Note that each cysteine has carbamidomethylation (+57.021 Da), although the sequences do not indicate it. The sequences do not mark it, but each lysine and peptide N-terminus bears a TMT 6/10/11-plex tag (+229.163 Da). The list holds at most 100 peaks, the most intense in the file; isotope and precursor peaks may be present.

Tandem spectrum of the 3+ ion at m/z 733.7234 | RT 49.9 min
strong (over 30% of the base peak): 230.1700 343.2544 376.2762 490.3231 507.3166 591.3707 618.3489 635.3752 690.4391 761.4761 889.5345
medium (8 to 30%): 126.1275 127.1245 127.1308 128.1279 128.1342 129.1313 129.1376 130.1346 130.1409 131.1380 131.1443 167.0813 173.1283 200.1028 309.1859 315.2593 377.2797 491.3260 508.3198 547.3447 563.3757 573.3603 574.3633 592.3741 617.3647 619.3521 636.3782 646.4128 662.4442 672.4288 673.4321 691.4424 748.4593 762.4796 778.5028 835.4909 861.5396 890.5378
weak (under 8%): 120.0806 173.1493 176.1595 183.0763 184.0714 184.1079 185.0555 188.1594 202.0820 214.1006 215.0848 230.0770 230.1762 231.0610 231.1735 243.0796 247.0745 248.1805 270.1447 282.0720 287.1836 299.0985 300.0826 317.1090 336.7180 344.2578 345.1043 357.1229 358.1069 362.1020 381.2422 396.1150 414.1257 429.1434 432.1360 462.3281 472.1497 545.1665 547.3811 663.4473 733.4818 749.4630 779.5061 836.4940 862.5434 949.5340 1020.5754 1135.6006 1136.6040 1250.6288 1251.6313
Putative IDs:
1. IFTVAQMDDNSIQMK	almost certain
Modifications: only the fixed ones | Formula: C90[13C]8H161N21[15N]2O29S2 | Precursor mass error: +0.1 ppm | Share of listed intensity explained: 89% | Bonds covered: 14 of 14 | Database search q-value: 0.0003 | Residues the ladder does not order: none
Peak labels: 591.3707 -> b3+, 690.4391 -> b4+, 376.2762 -> y1+, 635.3752 -> y3+, 507.3166 -> y2+, 761.4761 -> b5+, 230.1700 -> cleaved tag, 889.5345 -> b6+, 343.2544 -> b1+, 490.3231 -> b2+, 618.3489 -> y3-NH3+, 691.4424 -> b4+ isotope, 127.1308 -> reporter, 573.3603 -> b3-H2O+, 128.1279 -> reporter, 672.4288 -> b4-H2O+, 128.1342 -> reporter, 592.3741 -> b3+ isotope, 130.1346 -> reporter, 130.1409 -> reporter, 126.1275 -> reporter, 129.1313 -> reporter, 762.4796 -> b5+ isotope, 129.1376 -> reporter, 127.1245 -> reporter, 131.1380 -> reporter, 315.2593 -> a1+, 131.1443 -> reporter, 748.4593 -> y4+, 662.4442 -> a4+, 890.5378 -> b6+ isotope, 636.3782 -> y3+ isotope, 508.3198 -> y2+ isotope, 200.1028 -> int(AQ), 617.3647 -> y3-H2O+, 563.3757 -> a3+, 835.4909 -> y5+, 377.2797 -> y1+ isotope, 619.3521 -> y3-NH3+ isotope, 673.4321 -> b4-H2O+ isotope, 491.3260 -> b2+ isotope, 861.5396 -> a6+, 574.3633 -> b3-H2O+ isotope, 1135.6006 -> b8+, 299.0985 -> int(DNS-H2O), 202.0820 -> int(NS), 1250.6288 -> b9+, 1020.5754 -> b7+, 663.4473 -> a4+ isotope, 362.1020 -> int(MDD), 749.4630 -> y4+ isotope, 462.3281 -> a2+, 344.2578 -> b1+ isotope, 247.0745 -> int(MD), 733.4818 -> a5+, 231.1735 -> cleaved tag isotope, 1136.6040 -> b8+ isotope, 230.0770 -> int(DN), 231.0610 -> int(DD), 184.0714 -> int(NS-H2O), 317.1090 -> int(DNS), 120.0806 -> imm F, 862.5434 -> a6+ isotope, 345.1043 -> int(DDN), 1251.6313 -> b9+ isotope, 432.1360 -> int(DDNS), 949.5340 -> y6+, 836.4940 -> y5+ isotope

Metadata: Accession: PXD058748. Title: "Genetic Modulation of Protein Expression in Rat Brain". The sample under study is from Rattus norvegicus. Experimental condition: material: whole brain. The peptides come from proteins digested with trypsin. Peptides were fragmented with HCD and the spectra were recorded on Orbitrap Fusion.